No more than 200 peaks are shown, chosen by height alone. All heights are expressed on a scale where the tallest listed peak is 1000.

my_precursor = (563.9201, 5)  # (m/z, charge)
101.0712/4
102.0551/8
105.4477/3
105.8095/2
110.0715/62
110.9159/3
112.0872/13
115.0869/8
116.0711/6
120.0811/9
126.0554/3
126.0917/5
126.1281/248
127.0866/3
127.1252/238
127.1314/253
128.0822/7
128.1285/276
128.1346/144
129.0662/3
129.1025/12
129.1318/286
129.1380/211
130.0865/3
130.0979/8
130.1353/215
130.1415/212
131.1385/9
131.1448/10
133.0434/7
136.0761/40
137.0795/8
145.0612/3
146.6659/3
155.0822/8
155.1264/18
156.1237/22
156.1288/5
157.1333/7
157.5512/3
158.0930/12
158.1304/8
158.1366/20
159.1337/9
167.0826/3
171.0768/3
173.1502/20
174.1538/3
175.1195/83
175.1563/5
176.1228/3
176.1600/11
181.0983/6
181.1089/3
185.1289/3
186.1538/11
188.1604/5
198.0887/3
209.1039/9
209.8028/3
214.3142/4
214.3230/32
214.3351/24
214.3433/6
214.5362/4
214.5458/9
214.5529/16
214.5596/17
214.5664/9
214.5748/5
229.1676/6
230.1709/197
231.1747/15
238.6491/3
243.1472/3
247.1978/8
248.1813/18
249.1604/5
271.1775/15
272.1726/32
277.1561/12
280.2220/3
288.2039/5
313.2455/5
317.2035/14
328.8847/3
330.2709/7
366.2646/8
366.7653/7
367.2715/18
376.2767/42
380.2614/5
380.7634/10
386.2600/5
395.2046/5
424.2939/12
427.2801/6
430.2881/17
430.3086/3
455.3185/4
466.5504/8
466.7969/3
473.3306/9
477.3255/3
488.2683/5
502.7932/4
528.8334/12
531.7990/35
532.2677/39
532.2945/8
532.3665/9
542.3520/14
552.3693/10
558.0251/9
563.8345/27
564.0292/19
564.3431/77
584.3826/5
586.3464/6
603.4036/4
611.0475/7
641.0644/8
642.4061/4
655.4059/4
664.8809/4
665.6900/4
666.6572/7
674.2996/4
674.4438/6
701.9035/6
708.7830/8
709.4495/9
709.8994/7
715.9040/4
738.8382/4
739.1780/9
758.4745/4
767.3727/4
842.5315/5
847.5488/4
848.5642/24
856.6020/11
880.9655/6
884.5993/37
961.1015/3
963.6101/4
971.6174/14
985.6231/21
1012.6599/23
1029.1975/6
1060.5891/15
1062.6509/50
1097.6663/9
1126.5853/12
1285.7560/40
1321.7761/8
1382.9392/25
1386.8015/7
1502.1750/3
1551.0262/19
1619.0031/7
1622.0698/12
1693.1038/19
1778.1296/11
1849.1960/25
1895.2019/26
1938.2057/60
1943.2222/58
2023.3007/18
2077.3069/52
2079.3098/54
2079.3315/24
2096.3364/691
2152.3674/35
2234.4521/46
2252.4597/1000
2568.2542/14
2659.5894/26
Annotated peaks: immonium Q at 101.0712; immonium H at 110.0715; reporter at 126.1281; reporter at 127.1252; reporter at 127.1314; reporter at 128.1285; reporter at 128.1346; reporter at 129.1318; reporter at 129.1380; reporter at 130.1353; reporter at 130.1415; reporter at 131.1385; reporter at 131.1448; tag ion at 230.1709; tag ion isotope at 231.1747; b1 at 317.2035; y2++ at 367.2715; y1 at 376.2767; b2 at 430.2881; y5++ at 528.8334; b6++ at 542.3520; y6++ at 586.3464; y3 at 848.5642; a4 at 856.6020; b4 at 884.5993; y4 at 985.6231; b5 at 1012.6599; b8 at 1285.7560; b9 at 1386.8015
Proposed peptides:
  (tmt)-SLPK(tmt)QASDTGSNDAHN(deam)K(tmt)K(tmt)	good, 90%
Chemical formula: C109[13C]16H207N29[15N]4O39
Calculated monoisotopic mass: 2814.5647 Da
Precursor error: -0.2 ppm
Backbone bonds with an ion: 13 of 17
Protein: Calpastatin (CAST, P20810)
Residues: 65-82
Organism: Homo sapiens
Observed mass: 2814.564 Da
Residues the ladder does not order: P3-K4, S7-D8, G10-N12

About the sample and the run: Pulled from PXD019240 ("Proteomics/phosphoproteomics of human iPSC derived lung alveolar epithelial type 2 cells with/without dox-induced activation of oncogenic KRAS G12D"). The sample was taken from Homo sapiens. Sample conditions: strain: iPSC line with NKX2-1 GFP and SFTPC tdTomato reporters; material: iPSC-derived alveolar epithelial type 2 cells; genotype: doxycycline-inducible KRAS G12D in AAVS1; extract: whole proteome; tmt mix: doxycycline vs vehicle. Digest: trypsin. Measurements were performed with Q Exactive HF-X as the instrument. Fragment m/z values are singly charged equivalents where a charge could be assigned, and as recorded otherwise.